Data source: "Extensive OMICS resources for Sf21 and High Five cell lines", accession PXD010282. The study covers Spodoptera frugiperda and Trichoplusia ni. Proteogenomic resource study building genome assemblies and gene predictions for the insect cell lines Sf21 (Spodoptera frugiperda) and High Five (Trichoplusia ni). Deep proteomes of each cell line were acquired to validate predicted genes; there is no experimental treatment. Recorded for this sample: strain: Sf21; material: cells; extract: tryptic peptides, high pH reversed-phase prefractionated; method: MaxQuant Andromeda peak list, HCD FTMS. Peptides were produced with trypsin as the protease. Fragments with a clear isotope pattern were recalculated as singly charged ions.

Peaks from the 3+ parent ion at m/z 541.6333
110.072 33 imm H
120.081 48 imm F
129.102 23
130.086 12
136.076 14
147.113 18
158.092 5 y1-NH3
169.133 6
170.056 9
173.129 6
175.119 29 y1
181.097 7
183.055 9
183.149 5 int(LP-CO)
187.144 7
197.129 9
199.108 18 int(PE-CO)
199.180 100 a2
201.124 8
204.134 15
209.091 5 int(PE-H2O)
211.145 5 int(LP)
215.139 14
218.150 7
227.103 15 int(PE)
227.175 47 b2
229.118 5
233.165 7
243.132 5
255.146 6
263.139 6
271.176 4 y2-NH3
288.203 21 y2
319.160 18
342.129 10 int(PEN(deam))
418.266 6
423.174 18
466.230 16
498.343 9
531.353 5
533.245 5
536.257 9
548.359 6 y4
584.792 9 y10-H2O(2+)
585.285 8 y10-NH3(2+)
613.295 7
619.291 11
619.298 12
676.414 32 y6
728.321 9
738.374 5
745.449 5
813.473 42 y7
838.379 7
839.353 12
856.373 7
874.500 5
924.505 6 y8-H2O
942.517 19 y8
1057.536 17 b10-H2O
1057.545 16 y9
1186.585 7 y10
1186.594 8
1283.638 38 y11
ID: LLLPEN(deam)EHGAFLIR (prob. 99%)
PTMs: deamidation on N6 | Elemental formula: C75H119N19O21 | Calculated monoisotopic mass: 1621.8828 Da | Error: -2.9 ppm | Share of listed intensity explained: 60% | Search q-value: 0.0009 | Precursor neutral mass: 1621.878 Da